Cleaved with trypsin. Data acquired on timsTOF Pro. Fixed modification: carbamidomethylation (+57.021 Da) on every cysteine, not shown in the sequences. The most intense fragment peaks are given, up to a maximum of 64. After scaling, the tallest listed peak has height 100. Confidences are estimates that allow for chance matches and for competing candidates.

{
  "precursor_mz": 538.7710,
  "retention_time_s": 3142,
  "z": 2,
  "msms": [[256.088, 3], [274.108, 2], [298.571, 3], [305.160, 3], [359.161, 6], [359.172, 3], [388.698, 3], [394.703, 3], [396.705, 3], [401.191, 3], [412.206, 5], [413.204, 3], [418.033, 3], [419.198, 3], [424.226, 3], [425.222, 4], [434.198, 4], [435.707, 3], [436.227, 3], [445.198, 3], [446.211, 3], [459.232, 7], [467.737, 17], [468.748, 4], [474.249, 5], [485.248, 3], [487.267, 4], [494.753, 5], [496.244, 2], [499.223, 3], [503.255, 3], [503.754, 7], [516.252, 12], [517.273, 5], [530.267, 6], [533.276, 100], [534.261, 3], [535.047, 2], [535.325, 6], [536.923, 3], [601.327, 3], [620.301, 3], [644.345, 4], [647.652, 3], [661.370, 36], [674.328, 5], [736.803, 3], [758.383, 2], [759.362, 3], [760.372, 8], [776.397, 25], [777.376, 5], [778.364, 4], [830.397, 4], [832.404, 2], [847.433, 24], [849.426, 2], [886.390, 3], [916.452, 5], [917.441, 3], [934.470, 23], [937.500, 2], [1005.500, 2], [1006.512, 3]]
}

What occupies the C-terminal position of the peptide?
Arginine, written R.

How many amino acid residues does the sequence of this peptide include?
Residue count: 10.

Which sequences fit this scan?
AASADKPNFR (confidence 99%)

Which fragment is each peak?
436.227 y3 +NFR, 533.276 y4 +P, 661.370 y5 +K, 776.397 y6 +D, 388.698 y6++, 847.433 y7 +A, 934.470 y8 +S, 467.737 y8++, 1005.500 y9 +A, 503.255 y9++, 305.160 y2-NH3, 419.198 y3-NH3, 516.252 y4-NH3, 644.345 y5-NH3, 758.383 y6-H2O, 916.452 y8-H2O, 917.441 y8-NH3, 1006.512 y9 13C

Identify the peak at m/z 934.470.
The peak at m/z 934.470 belongs to y8, i.e. the last 8 residues (SADKPNFR), charge 1+.

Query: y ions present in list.
y3, y4, y5, y6, y7, y8 and y9.